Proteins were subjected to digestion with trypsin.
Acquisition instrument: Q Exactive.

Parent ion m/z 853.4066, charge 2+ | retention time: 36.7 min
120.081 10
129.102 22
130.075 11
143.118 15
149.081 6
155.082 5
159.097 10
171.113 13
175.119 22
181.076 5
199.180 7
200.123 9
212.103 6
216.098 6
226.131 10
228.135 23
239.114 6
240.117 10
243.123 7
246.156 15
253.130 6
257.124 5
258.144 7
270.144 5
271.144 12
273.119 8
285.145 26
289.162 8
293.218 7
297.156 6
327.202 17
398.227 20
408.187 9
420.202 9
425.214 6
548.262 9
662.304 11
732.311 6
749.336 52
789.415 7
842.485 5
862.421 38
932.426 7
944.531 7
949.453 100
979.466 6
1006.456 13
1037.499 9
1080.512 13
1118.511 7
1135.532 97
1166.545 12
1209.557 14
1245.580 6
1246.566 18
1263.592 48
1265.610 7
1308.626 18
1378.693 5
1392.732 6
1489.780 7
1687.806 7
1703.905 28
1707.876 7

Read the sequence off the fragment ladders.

At charge 2+, a precursor m/z of 853.4066 gives a neutral mass of 1704.799 Da.

y ladder, read from the C-terminal end, beginning with water plus a proton (19.018):
y1 175.119: +156.101 = R
y2 289.162: +114.043 = N
y3 420.202: +131.040 = M
y4 548.262: +128.060 = Q
y5 662.304: +114.042 = N
y6 749.336: +87.032 = S
y7 862.421: +113.085 = L/I
y8 949.453: +87.032 = S
y9 1135.532: +186.079 = W
y10 1263.592: +128.060 = Q
MH+ - last y ion: 442.21 = residues left unassigned

b ladder (N-terminus first), start = proton (1.007):
b2 171.113: +170.106 = perhaps A + V, or G + L/I (order unknown)
b3 228.135: +57.022 = G

Between the cleavages of b 228.135 and y 1263.592, by the precursor mass: 215.09 = perhaps N + T, or Q + S (order unknown)

Combined: (170.106 Da)G(215.09 Da)QWSLSNQMNR. These steps give only the mass of each gap. Read L as L or I.

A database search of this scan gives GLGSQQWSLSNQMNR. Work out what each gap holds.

- GL: calculated 170.106, observed 170.106
- SQ: calculated 215.091, observed 215.09
Its calculated mass is 1704.800 Da, and the precursor gives 1704.799.

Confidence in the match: 99%
Marked peaks:
175.12  y1
289.16  y2
420.20  y3
548.26  y4
662.30  y5
749.34  y6
862.42  y7
949.45  y8
1135.53  y9
1263.59  y10
171.11  b2
228.14  b3
732.31  y6-NH3
932.43  y8-NH3
1118.51  y9-NH3
1245.58  y10-H2O
1246.57  y10-NH3
297.16  b4-H2O
425.21  b5-H2O
143.12  a2
216.10  internal SQ
257.12  internal QQ
258.14  internal LGS
273.12  internal GSQ